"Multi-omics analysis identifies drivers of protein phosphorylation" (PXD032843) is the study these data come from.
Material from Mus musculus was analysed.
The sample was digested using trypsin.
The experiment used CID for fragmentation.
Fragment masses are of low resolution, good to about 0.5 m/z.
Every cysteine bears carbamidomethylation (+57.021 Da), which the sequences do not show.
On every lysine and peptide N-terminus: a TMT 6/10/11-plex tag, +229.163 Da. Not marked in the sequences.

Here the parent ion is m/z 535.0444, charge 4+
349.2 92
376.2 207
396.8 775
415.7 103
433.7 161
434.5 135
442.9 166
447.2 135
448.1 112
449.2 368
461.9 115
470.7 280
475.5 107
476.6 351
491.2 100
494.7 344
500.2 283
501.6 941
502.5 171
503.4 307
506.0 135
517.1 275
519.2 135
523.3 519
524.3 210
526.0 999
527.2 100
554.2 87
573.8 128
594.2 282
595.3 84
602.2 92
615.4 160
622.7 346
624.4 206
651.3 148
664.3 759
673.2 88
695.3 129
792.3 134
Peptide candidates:
1) RLS[+79.9663]EQLAHTPTAFK | 98%
Elemental formula: C87[13C]8H156N23[15N]2O28P
Error: -0.6 ppm
Share of listed intensity explained: 36%
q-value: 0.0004
From protein: Phosphatidylinositol 4-kinase beta (Pi4kb, Q8BKC8)
Location: 509-522
Order not shown by the fragments: R1-A7
Fragment annotation:
* 349.2 = b4-H3PO4++
* 376.2 = y1
* 396.8 = y5++
* 449.2 = b10-H3PO4+++ or b9+++
* 523.3 = y2
* 524.3 = y2 isotope
* 554.2 = b7++
* 573.8 = b8-H3PO4++
* 594.2 = y3
* 595.3 = y3 isotope
* 622.7 = b8++
* 624.4 = b9-H3PO4++
* 673.2 = b10-H3PO4++ or b9++
* 695.3 = y4
* 792.3 = y5